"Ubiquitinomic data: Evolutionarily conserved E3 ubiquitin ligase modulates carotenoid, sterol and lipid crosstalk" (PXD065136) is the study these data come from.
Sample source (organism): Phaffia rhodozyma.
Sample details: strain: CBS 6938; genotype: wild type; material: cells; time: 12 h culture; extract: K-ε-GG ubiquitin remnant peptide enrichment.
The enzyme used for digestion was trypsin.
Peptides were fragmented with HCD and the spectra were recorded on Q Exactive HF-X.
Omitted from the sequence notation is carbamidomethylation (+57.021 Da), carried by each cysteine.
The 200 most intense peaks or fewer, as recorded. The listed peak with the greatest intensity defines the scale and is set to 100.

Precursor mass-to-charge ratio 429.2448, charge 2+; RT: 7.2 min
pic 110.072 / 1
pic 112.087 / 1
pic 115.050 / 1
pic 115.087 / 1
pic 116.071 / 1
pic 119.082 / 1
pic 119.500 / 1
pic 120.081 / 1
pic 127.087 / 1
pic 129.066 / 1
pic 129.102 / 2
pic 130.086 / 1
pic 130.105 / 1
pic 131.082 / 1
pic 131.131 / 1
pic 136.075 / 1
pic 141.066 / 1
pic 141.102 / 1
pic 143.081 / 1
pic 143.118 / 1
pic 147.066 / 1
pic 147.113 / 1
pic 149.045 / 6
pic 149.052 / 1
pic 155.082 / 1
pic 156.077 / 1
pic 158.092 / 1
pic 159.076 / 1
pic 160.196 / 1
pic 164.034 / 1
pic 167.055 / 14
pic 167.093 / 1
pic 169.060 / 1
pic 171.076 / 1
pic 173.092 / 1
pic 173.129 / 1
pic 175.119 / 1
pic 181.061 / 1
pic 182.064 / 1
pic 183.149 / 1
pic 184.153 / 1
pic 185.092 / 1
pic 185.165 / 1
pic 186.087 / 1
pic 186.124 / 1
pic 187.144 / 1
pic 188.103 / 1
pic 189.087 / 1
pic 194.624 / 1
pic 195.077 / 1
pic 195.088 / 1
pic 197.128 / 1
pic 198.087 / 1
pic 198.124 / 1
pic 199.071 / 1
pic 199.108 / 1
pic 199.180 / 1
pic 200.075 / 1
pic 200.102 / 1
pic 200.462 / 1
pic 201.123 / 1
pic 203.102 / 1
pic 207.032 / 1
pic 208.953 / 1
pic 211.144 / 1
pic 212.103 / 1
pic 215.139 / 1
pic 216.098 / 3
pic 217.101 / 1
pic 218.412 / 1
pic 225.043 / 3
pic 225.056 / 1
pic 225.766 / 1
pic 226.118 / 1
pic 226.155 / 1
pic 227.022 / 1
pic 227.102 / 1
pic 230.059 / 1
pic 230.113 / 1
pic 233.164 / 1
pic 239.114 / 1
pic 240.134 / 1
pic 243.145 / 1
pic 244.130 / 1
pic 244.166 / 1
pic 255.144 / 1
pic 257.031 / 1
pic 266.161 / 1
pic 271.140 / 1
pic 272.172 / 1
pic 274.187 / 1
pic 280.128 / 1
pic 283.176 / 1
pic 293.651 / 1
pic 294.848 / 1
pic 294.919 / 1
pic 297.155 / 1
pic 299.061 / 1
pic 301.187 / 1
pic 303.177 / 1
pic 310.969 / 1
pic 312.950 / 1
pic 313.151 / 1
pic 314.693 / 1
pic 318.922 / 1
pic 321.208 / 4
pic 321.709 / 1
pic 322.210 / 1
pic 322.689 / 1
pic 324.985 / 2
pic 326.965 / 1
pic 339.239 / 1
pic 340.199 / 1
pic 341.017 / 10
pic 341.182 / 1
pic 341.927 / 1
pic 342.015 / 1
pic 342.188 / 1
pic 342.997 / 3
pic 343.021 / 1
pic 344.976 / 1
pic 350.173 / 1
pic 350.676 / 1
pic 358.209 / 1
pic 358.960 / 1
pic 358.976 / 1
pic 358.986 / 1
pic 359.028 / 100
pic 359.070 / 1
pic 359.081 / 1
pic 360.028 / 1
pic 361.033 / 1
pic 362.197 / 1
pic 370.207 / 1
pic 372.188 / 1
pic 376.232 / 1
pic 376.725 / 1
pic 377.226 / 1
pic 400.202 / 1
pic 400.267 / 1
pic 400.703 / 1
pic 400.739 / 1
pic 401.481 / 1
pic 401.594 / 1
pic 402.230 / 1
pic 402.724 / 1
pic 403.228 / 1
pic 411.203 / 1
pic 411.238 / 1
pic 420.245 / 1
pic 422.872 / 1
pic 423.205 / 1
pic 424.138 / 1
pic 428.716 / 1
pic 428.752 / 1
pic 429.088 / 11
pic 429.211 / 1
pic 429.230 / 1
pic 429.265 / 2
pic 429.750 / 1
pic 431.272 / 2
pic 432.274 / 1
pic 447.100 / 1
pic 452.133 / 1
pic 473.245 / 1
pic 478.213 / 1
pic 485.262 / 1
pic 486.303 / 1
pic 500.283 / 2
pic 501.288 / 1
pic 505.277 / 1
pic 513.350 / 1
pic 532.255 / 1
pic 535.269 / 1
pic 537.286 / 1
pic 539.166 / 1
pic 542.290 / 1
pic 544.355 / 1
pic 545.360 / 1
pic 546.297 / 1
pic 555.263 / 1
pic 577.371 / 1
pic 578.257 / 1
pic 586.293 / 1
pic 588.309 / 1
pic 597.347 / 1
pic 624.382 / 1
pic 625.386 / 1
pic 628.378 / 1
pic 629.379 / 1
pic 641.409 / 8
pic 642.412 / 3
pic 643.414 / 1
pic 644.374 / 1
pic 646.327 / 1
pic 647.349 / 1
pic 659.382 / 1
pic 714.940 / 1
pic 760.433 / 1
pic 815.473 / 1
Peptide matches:
1. TQKPEVR	probable
Modified residues: none | Monoisotopic mass: 856.4767 Da | Error: -1.9 ppm | Intensity explained: 3% | Backbone bonds with an ion: 4 of 6
Peak annotations:
112.087: imm R-NH3
158.092: y1-NH3+
175.119: y1+
212.103: b2-H2O+
230.113: b2+
274.187: y2+
314.693: y5++
340.199: b3-H2O+
341.182: b3-NH3+
342.188: b6++
358.209: b3+
370.207: y6-NH3++
420.245: precursor-H2O++
500.283: y4+
501.288: y4+ isotope
628.378: y5+
629.379: y5+ isotope